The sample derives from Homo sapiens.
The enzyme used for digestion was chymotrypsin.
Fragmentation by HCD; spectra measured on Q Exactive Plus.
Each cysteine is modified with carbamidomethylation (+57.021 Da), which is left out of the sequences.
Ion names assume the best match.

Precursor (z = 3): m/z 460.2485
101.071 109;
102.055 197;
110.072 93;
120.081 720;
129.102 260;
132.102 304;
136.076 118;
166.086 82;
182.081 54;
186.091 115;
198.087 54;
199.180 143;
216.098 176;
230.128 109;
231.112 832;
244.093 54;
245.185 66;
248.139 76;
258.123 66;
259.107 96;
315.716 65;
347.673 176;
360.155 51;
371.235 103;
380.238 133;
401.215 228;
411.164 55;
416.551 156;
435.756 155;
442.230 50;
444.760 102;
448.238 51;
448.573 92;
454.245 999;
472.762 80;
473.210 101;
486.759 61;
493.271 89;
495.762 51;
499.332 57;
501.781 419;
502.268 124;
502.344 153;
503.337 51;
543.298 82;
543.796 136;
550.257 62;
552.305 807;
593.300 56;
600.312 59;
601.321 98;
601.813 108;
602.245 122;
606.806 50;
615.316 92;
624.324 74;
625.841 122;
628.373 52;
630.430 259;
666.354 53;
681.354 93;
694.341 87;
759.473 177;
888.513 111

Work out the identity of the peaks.
132.102 (y1 +L) | 245.185 (y2 +L) | 630.430 (y5 +KRT) | 315.716 (y5^2) | 759.473 (y6 +E) | 380.238 (y6^2) | 888.513 (y7 +E) | 444.760 (y7^2) | 501.781 (y8^2 +N) | 552.305 (y9^2 +T) | 625.841 (y10^2 +F) | 624.324 (b10^2) | 371.235 (y6-H2O^2) | 435.756 (y7-H2O^2) | 493.271 (y8-NH3^2) | 543.298 (y9-H2O^2) | 543.796 (y9-NH3^2) | 258.123 (b2-H2O) | 259.107 (b2-NH3) | 360.155 (b3-NH3) | 473.210 (b4-H2O) | 615.316 (b10-H2O^2) | 101.071 (a1) | 248.139 (a2) | 454.245 (precursor-H2O^3) | 198.087 (TN-H2O internal) | 216.098 (TN internal) | 244.093 (NE internal) | 499.332 (KRTL internal) | 102.055 (immonium E) | 120.081 (immonium F)

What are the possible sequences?
1. QFTNEEKRTLL, 0.99

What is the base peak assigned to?
m/z 454.245 is identified as precursor-H2O^3, representing the whole peptide after loss of water.

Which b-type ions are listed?
b10.

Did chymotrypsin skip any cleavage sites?
The peptide has 2, after F2 and L10.